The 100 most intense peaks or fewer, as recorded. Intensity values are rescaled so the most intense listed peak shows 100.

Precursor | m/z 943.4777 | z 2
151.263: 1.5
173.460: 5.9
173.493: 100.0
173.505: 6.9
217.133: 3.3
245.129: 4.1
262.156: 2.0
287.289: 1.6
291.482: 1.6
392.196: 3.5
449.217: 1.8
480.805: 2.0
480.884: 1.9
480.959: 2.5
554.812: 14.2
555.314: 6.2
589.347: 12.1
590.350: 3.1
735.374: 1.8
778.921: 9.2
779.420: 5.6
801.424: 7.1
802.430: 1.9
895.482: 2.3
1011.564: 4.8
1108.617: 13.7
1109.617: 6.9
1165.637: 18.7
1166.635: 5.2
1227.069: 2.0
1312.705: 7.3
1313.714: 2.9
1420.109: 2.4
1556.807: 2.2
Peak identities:
int(PFF) 392.20
int(PFFG) 449.22
y10²⁺ 554.81
y10²⁺ M+1 555.31
y5 589.35
y5 M+1 590.35
y14²⁺ 778.92
y14²⁺ M+1 779.42
y7 801.42
y7 M+1 802.43
y9 1011.56
y10 1108.62
y10 M+1 1109.62
y11 1165.64
y11 M+1 1166.64
y12 1312.71
y12 M+1 1313.71
ID: DDVPFFGPPLPDPAVFR
Conf.: 90%
Chemical formula: C91H128N20O24
Error: -0.1 ppm
Intensity explained: 46%
Bonds covered: 7 of 16

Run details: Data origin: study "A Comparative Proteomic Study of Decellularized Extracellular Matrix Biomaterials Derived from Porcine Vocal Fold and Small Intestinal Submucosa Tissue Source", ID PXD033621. The origin of the sample is Sus scrofa. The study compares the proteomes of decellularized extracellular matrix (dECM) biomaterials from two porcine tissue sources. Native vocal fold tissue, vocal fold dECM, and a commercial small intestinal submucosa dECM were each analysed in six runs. Proteins were proteolysed with trypsin. Analysis was carried out on Orbitrap Fusion.